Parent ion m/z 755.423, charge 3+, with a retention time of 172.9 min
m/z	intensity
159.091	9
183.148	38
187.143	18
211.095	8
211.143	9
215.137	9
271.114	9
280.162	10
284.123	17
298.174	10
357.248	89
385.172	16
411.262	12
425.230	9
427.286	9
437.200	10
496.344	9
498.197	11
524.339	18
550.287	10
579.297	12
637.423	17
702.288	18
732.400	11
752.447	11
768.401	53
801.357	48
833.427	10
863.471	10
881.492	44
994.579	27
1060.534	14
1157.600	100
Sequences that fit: {"ELDPISLILIPGETMWVPIK": "90%"}
PTMs: none; Molecular formula: C107H174N22O29S; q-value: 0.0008; Observed mass: 2263.247 Da; Residues whose order the peaks leave open: E1-L7, G12-V17, P18-K20
Ions assigned:
159.091	9	immonium W
183.148	38	PI-CO internal
187.143	18	n/a
211.095	8	n/a
211.143	9	PI internal
215.137	9	a2
271.114	9	n/a
280.162	10	PIS-H2O internal
284.123	17	PGE internal
298.174	10	PIS internal
357.248	89	y3
385.172	16	PGET internal
411.262	12	n/a
425.230	9	n/a
427.286	9	ISLI internal
437.200	10	b4-H2O
496.344	9	n/a
498.197	11	n/a
524.339	18	PISLI internal
550.287	10	b5-H2O
579.297	12	y10^2
637.423	17	PISLIL internal
702.288	18	PGETMW internal
732.400	11	n/a
752.447	11	n/a
768.401	53	b7
801.357	48	n/a
833.427	10	n/a
863.471	10	b8-H2O
881.492	44	b8
994.579	27	b9
1060.534	14	y9
1157.600	100	y10

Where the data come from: The sample was prepared from Saccharomyces cerevisiae. Proteins were proteolysed with trypsin. What were the spectra measured on? Q Exactive.